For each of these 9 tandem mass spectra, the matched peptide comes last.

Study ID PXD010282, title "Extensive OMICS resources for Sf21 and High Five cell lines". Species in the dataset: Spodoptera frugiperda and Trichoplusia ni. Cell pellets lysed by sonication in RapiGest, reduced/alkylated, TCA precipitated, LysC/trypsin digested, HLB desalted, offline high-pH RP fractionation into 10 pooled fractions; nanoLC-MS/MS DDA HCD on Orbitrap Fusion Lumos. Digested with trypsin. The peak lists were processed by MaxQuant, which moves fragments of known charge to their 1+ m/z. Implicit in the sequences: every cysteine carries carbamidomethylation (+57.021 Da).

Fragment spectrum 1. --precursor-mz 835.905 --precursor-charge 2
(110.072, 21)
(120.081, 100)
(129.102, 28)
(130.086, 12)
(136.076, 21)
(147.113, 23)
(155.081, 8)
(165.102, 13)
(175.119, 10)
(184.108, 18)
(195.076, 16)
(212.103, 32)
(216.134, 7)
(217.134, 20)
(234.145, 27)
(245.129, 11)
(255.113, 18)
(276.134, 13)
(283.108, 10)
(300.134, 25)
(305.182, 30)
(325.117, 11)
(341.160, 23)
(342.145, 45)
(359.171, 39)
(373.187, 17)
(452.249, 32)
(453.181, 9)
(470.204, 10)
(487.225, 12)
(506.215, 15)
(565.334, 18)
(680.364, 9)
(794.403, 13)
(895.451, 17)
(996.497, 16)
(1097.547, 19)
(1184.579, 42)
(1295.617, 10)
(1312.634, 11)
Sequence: NPFQSTTTNDLFASK
Chance of being right: 99%
Modified residues: none
Elemental formula: C73H111N19O26
Calculated monoisotopic mass: 1669.7948 Da
Intensity explained: 81%
Precursor neutral mass: 1669.795 Da
Marked peaks:
(110.072, 21) = unknown
(120.081, 100) = imm. F
(129.102, 28) = y1-H2O
(130.086, 12) = y1-NH3
(136.076, 21) = unknown
(147.113, 23) = y1
(155.081, 8) = unknown
(165.102, 13) = unknown
(175.119, 10) = unknown
(184.108, 18) = a2
(195.076, 16) = b2-NH3
(212.103, 32) = b2
(216.134, 7) = y2-H2O
(217.134, 20) = internal PF-CO
(234.145, 27) = y2
(245.129, 11) = internal PF
(255.113, 18) = unknown
(276.134, 13) = internal FQ
(283.108, 10) = unknown
(300.134, 25) = unknown
(305.182, 30) = y3
(325.117, 11) = unknown
(341.160, 23) = b3-H2O
(342.145, 45) = b3-NH3
(359.171, 39) = b3
(373.187, 17) = internal PFQ
(452.249, 32) = y4
(453.181, 9) = unknown
(470.204, 10) = b4-NH3
(487.225, 12) = b4
(506.215, 15) = unknown
(565.334, 18) = y5
(680.364, 9) = y6
(794.403, 13) = y7
(895.451, 17) = y8
(996.497, 16) = y9
(1097.547, 19) = y10
(1184.579, 42) = y11
(1295.617, 10) = y12-NH3
(1312.634, 11) = y12

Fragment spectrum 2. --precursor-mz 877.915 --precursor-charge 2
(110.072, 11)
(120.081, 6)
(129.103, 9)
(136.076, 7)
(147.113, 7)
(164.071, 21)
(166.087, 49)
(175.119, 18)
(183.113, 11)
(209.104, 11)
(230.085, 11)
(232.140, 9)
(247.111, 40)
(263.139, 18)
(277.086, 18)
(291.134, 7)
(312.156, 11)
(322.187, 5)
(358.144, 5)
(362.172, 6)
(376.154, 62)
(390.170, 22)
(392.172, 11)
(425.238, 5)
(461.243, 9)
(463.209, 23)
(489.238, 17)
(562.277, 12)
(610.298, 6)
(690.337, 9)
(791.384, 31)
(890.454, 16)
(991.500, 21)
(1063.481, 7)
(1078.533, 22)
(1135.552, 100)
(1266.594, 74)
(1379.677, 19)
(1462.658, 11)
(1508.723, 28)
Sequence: VM[Oxidation]ELMGSTVTQVACGR
Chance of being right: 99%
Modified residues: oxidation on M2
Elemental formula: C70H123N21O25S3
Calculated monoisotopic mass: 1753.8161 Da
Intensity explained: 76%
Precursor neutral mass: 1753.815 Da
Marked peaks:
(110.072, 11) = unknown
(120.081, 6) = unknown
(129.103, 9) = unknown
(136.076, 7) = unknown
(147.113, 7) = unknown
(164.071, 21) = unknown
(166.087, 49) = unknown
(175.119, 18) = y1
(183.113, 11) = b2-CH4SO
(209.104, 11) = unknown
(230.085, 11) = unknown
(232.140, 9) = y2
(247.111, 40) = b2
(263.139, 18) = unknown
(277.086, 18) = internal M[Oxidation]E
(291.134, 7) = unknown
(312.156, 11) = b3-CH4SO
(322.187, 5) = unknown
(358.144, 5) = b3-H2O
(362.172, 6) = unknown
(376.154, 62) = b3
(390.170, 22) = internal M[Oxidation]EL
(392.172, 11) = y3
(425.238, 5) = b4-CH4SO
(461.243, 9) = a4
(463.209, 23) = y4
(489.238, 17) = b4
(562.277, 12) = y5
(610.298, 6) = unknown
(690.337, 9) = y6
(791.384, 31) = y7
(890.454, 16) = y8
(991.500, 21) = y9
(1063.481, 7) = unknown
(1078.533, 22) = y10
(1135.552, 100) = y11
(1266.594, 74) = y12
(1379.677, 19) = y13
(1462.658, 11) = unknown
(1508.723, 28) = y14

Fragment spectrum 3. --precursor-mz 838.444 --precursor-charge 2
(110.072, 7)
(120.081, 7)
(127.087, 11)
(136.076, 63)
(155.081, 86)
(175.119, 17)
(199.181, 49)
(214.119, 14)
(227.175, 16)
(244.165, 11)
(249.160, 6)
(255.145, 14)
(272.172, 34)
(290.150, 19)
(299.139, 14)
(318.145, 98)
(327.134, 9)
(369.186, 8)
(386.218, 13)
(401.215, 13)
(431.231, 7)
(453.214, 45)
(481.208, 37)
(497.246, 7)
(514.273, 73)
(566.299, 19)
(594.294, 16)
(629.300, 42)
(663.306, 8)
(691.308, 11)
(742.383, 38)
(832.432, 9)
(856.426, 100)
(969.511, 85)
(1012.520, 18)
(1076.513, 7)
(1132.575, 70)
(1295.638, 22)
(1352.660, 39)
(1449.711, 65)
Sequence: LLPGYYLNLDQNPR
Chance of being right: 99%
Modified residues: none
Elemental formula: C77H118N20O22
Calculated monoisotopic mass: 1674.8730 Da
Intensity explained: 84%
Precursor neutral mass: 1674.873 Da
Marked peaks:
(110.072, 7) = unknown
(120.081, 7) = unknown
(127.087, 11) = internal PG-CO
(136.076, 63) = imm. Y
(155.081, 86) = internal PG
(175.119, 17) = y1
(199.181, 49) = a2
(214.119, 14) = unknown
(227.175, 16) = b2
(244.165, 11) = unknown
(249.160, 6) = unknown
(255.145, 14) = y2-NH3
(272.172, 34) = y2
(290.150, 19) = unknown
(299.139, 14) = internal YY-CO
(318.145, 98) = internal PGY
(327.134, 9) = internal YY
(369.186, 8) = y3-NH3
(386.218, 13) = y3
(401.215, 13) = unknown
(431.231, 7) = internal LPGY
(453.214, 45) = unknown
(481.208, 37) = internal PGYY
(497.246, 7) = y4-NH3
(514.273, 73) = y4
(566.299, 19) = unknown
(594.294, 16) = internal PGYYL
(629.300, 42) = y5
(663.306, 8) = unknown
(691.308, 11) = unknown
(742.383, 38) = y6
(832.432, 9) = unknown
(856.426, 100) = y7
(969.511, 85) = y8
(1012.520, 18) = unknown
(1076.513, 7) = unknown
(1132.575, 70) = y9
(1295.638, 22) = y10
(1352.660, 39) = y11
(1449.711, 65) = y12

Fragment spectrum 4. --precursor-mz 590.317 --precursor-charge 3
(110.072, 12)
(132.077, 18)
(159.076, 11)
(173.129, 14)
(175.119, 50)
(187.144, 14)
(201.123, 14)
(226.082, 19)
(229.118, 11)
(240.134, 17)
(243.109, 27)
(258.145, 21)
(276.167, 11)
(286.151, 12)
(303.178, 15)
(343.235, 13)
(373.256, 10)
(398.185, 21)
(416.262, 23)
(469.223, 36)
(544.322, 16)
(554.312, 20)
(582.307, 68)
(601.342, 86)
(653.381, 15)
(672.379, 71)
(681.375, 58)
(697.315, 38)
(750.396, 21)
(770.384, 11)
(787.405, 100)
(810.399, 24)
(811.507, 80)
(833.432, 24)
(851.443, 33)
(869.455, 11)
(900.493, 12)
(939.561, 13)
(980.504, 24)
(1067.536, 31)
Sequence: M[Oxidation]LHAIVSTLDAGQLQR
Chance of being right: 99%
Modified residues: oxidation on M1
Elemental formula: C75H129N23O24S
Calculated monoisotopic mass: 1767.9302 Da
Intensity explained: 64%
Precursor neutral mass: 1767.929 Da
Marked peaks:
(110.072, 12) = imm. H
(132.077, 18) = unknown
(159.076, 11) = unknown
(173.129, 14) = unknown
(175.119, 50) = y1
(187.144, 14) = unknown
(201.123, 14) = internal LD-CO
(226.082, 19) = unknown
(229.118, 11) = internal LD
(240.134, 17) = unknown
(243.109, 27) = unknown
(258.145, 21) = unknown
(276.167, 11) = unknown
(286.151, 12) = y2-NH3
(303.178, 15) = y2
(343.235, 13) = unknown
(373.256, 10) = unknown
(398.185, 21) = b3
(416.262, 23) = y3
(469.223, 36) = b4
(544.322, 16) = y4
(554.312, 20) = a5
(582.307, 68) = b5
(601.342, 86) = y5
(653.381, 15) = a6
(672.379, 71) = y6
(681.375, 58) = b6
(697.315, 38) = unknown
(750.396, 21) = b7-H2O
(770.384, 11) = y7-NH3
(787.405, 100) = y7
(810.399, 24) = unknown
(811.507, 80) = unknown
(833.432, 24) = unknown
(851.443, 33) = b8-H2O
(869.455, 11) = b8
(900.493, 12) = y8
(939.561, 13) = unknown
(980.504, 24) = unknown
(1067.536, 31) = unknown

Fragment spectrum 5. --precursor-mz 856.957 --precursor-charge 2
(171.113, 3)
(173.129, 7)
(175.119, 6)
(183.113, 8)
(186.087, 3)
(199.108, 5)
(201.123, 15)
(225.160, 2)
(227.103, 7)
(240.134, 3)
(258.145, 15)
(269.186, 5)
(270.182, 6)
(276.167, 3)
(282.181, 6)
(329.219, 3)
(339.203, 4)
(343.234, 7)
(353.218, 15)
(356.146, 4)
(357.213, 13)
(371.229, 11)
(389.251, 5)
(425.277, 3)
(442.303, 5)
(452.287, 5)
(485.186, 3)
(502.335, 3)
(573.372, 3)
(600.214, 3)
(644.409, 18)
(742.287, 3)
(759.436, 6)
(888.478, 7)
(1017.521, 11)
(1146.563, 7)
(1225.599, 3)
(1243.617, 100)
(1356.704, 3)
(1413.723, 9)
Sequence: VTVGLPEEEDAAILTR
Chance of being right: 99%
Modified residues: none
Elemental formula: C74H125N19O27
Calculated monoisotopic mass: 1711.8992 Da
Intensity explained: 88%
Precursor neutral mass: 1711.899 Da
Marked peaks:
(171.113, 3) = internal GL
(173.129, 7) = a2
(175.119, 6) = y1
(183.113, 8) = b2-H2O
(186.087, 3) = unknown
(199.108, 5) = internal PE-CO
(201.123, 15) = b2
(225.160, 2) = unknown
(227.103, 7) = internal PE
(240.134, 3) = internal TVG-H2O
(258.145, 15) = internal TVG
(269.186, 5) = unknown
(270.182, 6) = internal VGL
(276.167, 3) = y2
(282.181, 6) = b3-H2O
(329.219, 3) = a4
(339.203, 4) = b4-H2O
(343.234, 7) = unknown
(353.218, 15) = unknown
(356.146, 4) = internal PEE
(357.213, 13) = b4
(371.229, 11) = internal TVGL
(389.251, 5) = y3
(425.277, 3) = unknown
(442.303, 5) = unknown
(452.287, 5) = b5-H2O
(485.186, 3) = internal PEEE
(502.335, 3) = y4
(573.372, 3) = y5
(600.214, 3) = internal PEEED
(644.409, 18) = y6
(742.287, 3) = unknown
(759.436, 6) = y7
(888.478, 7) = y8
(1017.521, 11) = y9
(1146.563, 7) = y10
(1225.599, 3) = y11-H2O
(1243.617, 100) = y11
(1356.704, 3) = y12
(1413.723, 9) = y13

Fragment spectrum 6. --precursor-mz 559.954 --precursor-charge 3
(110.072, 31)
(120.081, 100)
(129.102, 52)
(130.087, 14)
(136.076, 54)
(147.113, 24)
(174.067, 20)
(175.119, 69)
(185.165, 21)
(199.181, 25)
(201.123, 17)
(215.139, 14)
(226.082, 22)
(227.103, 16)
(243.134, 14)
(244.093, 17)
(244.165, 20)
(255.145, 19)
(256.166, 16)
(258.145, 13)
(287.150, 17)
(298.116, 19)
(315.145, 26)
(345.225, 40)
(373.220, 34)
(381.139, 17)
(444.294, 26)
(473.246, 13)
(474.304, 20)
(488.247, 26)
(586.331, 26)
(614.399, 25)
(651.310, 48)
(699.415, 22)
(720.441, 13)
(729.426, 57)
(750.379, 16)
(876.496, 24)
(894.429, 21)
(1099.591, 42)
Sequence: FKIPEPSEVYDTPR
Chance of being right: 90%
Modified residues: none
Elemental formula: C77H116N18O24
Calculated monoisotopic mass: 1676.8410 Da
Intensity explained: 33%
Precursor neutral mass: 1676.840 Da
Marked peaks:
(110.072, 31) = unknown
(120.081, 100) = imm. F
(129.102, 52) = unknown
(130.087, 14) = unknown
(136.076, 54) = imm. Y
(147.113, 24) = unknown
(174.067, 20) = unknown
(175.119, 69) = y1
(185.165, 21) = unknown
(199.181, 25) = unknown
(201.123, 17) = unknown
(215.139, 14) = unknown
(226.082, 22) = unknown
(227.103, 16) = unknown
(243.134, 14) = unknown
(244.093, 17) = unknown
(244.165, 20) = unknown
(255.145, 19) = y2-NH3
(256.166, 16) = unknown
(258.145, 13) = unknown
(287.150, 17) = unknown
(298.116, 19) = unknown
(315.145, 26) = unknown
(345.225, 40) = unknown
(373.220, 34) = y3
(381.139, 17) = unknown
(444.294, 26) = unknown
(473.246, 13) = unknown
(474.304, 20) = unknown
(488.247, 26) = y4
(586.331, 26) = unknown
(614.399, 25) = unknown
(651.310, 48) = y5
(699.415, 22) = unknown
(720.441, 13) = unknown
(729.426, 57) = unknown
(750.379, 16) = y6
(876.496, 24) = unknown
(894.429, 21) = unknown
(1099.591, 42) = unknown

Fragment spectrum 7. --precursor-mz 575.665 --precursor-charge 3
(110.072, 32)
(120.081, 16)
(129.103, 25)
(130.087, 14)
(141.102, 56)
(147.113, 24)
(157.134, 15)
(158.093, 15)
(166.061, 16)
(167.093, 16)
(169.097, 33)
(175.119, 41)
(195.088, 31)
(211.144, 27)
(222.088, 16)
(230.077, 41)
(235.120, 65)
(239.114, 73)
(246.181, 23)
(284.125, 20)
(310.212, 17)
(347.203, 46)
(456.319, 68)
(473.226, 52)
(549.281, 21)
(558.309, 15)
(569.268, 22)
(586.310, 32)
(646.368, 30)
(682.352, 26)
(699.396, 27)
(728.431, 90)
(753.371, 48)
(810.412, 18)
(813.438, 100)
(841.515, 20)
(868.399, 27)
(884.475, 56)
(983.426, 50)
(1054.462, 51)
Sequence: THPHILNAIGNTPLVK
Chance of being right: 99%
Modified residues: none
Elemental formula: C78H129N23O21
Calculated monoisotopic mass: 1723.9733 Da
Intensity explained: 55%
Precursor neutral mass: 1723.973 Da
Marked peaks:
(110.072, 32) = imm. H
(120.081, 16) = unknown
(129.103, 25) = y1-H2O
(130.087, 14) = y1-NH3
(141.102, 56) = unknown
(147.113, 24) = y1
(157.134, 15) = unknown
(158.093, 15) = unknown
(166.061, 16) = unknown
(167.093, 16) = unknown
(169.097, 33) = unknown
(175.119, 41) = unknown
(195.088, 31) = unknown
(211.144, 27) = internal PL
(222.088, 16) = unknown
(230.077, 41) = unknown
(235.120, 65) = internal HP
(239.114, 73) = b2
(246.181, 23) = y2
(284.125, 20) = unknown
(310.212, 17) = internal PLV
(347.203, 46) = unknown
(456.319, 68) = y4
(473.226, 52) = b4
(549.281, 21) = unknown
(558.309, 15) = unknown
(569.268, 22) = unknown
(586.310, 32) = b5
(646.368, 30) = internal PHILNA
(682.352, 26) = unknown
(699.396, 27) = b6
(728.431, 90) = y7
(753.371, 48) = unknown
(810.412, 18) = unknown
(813.438, 100) = b7
(841.515, 20) = y8
(868.399, 27) = unknown
(884.475, 56) = b8
(983.426, 50) = unknown
(1054.462, 51) = unknown

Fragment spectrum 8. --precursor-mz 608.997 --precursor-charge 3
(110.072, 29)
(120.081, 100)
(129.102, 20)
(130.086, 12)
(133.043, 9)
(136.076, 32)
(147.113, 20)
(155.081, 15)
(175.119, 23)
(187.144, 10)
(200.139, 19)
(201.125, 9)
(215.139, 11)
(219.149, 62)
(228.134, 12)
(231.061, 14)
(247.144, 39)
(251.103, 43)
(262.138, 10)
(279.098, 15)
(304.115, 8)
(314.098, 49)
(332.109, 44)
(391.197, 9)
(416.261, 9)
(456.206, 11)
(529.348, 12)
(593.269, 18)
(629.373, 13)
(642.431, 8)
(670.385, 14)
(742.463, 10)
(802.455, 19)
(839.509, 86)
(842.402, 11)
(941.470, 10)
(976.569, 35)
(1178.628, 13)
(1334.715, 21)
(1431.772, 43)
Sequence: VFFPGVSDHPILNVQR
Chance of being right: 99%
Modified residues: none
Elemental formula: C85H129N23O22
Calculated monoisotopic mass: 1823.9683 Da
Intensity explained: 58%
Precursor neutral mass: 1823.969 Da
Marked peaks:
(110.072, 29) = imm. H
(120.081, 100) = imm. F
(129.102, 20) = unknown
(130.086, 12) = unknown
(133.043, 9) = unknown
(136.076, 32) = unknown
(147.113, 20) = unknown
(155.081, 15) = internal PG
(175.119, 23) = y1
(187.144, 10) = unknown
(200.139, 19) = internal LN-CO
(201.125, 9) = unknown
(215.139, 11) = unknown
(219.149, 62) = a2
(228.134, 12) = internal LN
(231.061, 14) = unknown
(247.144, 39) = b2
(251.103, 43) = unknown
(262.138, 10) = unknown
(279.098, 15) = unknown
(304.115, 8) = unknown
(314.098, 49) = unknown
(332.109, 44) = unknown
(391.197, 9) = unknown
(416.261, 9) = unknown
(456.206, 11) = internal PGVSD
(529.348, 12) = unknown
(593.269, 18) = internal PGVSDH
(629.373, 13) = y5
(642.431, 8) = unknown
(670.385, 14) = unknown
(742.463, 10) = y6
(802.455, 19) = unknown
(839.509, 86) = y7
(842.402, 11) = unknown
(941.470, 10) = unknown
(976.569, 35) = y8
(1178.628, 13) = y10
(1334.715, 21) = y12
(1431.772, 43) = y13

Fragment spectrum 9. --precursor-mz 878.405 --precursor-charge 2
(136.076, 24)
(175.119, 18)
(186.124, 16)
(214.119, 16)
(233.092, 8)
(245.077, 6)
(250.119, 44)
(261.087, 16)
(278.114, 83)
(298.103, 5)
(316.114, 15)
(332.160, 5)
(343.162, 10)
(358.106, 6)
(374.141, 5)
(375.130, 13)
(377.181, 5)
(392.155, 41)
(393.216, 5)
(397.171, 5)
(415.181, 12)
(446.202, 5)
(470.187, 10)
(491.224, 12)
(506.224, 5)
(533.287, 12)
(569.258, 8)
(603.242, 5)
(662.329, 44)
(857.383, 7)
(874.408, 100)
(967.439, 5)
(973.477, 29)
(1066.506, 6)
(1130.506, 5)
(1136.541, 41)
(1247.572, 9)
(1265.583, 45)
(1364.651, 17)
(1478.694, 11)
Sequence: NYNVEYVPDEQVMR
Chance of being right: 99%
Modified residues: none
Elemental formula: C76H114N20O26S
Calculated monoisotopic mass: 1754.7934 Da
Intensity explained: 89%
Precursor neutral mass: 1754.795 Da
Marked peaks:
(136.076, 24) = imm. Y
(175.119, 18) = y1
(186.124, 16) = internal NV-CO
(214.119, 16) = internal NV
(233.092, 8) = unknown
(245.077, 6) = internal DE
(250.119, 44) = a2
(261.087, 16) = b2-NH3
(278.114, 83) = b2
(298.103, 5) = unknown
(316.114, 15) = unknown
(332.160, 5) = unknown
(343.162, 10) = internal NVE
(358.106, 6) = unknown
(374.141, 5) = unknown
(375.130, 13) = b3-NH3
(377.181, 5) = internal YNV
(392.155, 41) = b3
(393.216, 5) = unknown
(397.171, 5) = unknown
(415.181, 12) = unknown
(446.202, 5) = unknown
(470.187, 10) = internal PDEQ
(491.224, 12) = b4
(506.224, 5) = internal YNVE
(533.287, 12) = y4
(569.258, 8) = internal PDEQV
(603.242, 5) = b5-NH3
(662.329, 44) = y5
(857.383, 7) = y7-NH3
(874.408, 100) = y7
(967.439, 5) = unknown
(973.477, 29) = y8
(1066.506, 6) = unknown
(1130.506, 5) = unknown
(1136.541, 41) = y9
(1247.572, 9) = y10-H2O
(1265.583, 45) = y10
(1364.651, 17) = y11
(1478.694, 11) = y12